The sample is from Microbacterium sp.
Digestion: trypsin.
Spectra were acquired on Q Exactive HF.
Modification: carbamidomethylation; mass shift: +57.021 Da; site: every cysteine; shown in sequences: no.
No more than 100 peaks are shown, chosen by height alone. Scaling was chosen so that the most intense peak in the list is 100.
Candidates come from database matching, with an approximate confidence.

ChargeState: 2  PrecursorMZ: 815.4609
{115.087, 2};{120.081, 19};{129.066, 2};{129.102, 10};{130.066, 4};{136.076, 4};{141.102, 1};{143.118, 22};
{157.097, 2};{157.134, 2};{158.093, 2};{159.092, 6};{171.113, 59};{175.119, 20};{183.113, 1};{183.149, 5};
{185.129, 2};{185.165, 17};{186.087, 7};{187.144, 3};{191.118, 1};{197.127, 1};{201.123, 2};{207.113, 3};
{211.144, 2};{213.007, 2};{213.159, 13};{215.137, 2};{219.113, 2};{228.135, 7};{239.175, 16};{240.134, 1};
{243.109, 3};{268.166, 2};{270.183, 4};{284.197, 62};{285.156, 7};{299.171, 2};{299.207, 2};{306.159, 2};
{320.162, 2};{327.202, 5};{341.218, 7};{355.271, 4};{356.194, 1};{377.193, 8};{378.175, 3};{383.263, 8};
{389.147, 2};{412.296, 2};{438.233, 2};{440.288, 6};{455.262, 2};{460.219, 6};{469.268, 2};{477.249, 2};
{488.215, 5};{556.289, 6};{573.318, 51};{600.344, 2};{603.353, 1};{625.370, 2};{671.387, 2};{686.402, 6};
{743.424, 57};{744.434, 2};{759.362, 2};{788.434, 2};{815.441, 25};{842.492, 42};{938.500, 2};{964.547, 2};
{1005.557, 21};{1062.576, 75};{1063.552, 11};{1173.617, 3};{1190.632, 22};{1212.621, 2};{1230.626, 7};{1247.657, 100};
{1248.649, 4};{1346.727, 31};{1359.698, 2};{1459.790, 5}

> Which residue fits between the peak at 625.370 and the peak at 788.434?
The peaks are 163.064 apart, matching tyrosine (Y) with residue mass 163.063.

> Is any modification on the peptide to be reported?
The answer is no.

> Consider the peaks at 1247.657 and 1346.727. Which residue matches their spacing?
gap=99.070; residue=valine (V); residue mass=99.068

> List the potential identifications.
AVIVGQGYVGLPVAMR, probability 99%

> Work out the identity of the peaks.
1247.657 (y12), 1062.576 (y10), 284.197 (b3), 171.113 (b2), 743.424 (y7), 573.318 (y5), 842.492 (y8), 1346.727 (y13), 143.118 (a2), 1190.632 (y11), 1005.557 (y9), 175.119 (y1), 185.165 (internal VI-CO), 213.159 (internal VI), 129.102 (internal VG-CO), 383.263 (b4), 377.193 (y3), 285.156 (internal VGQ), 186.087 (internal GQ), 1230.626 (y12-NH3), 556.289 (y5-NH3), 686.402 (y6), 440.288 (b5), 183.149 (internal LP-CO), 355.271 (a4), 136.076 (Y immonium), 270.183 (internal IVG), 243.109 (internal GQG), 1173.617 (y11-NH3), 268.166 (internal GLP), 625.370 (b7), 157.097 (internal VG), 320.162 (internal GYV), 306.159 (y2), 158.093 (y1-NH3), 744.434 (y7 iso1), 211.144 (internal LP), 788.434 (b8), 197.127 (internal PV)

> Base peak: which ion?
The ion at m/z 1247.657 is y12, corresponding to the last 12 residues (GQGYVGLPVAMR), charge 1+.

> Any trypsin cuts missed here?
None present.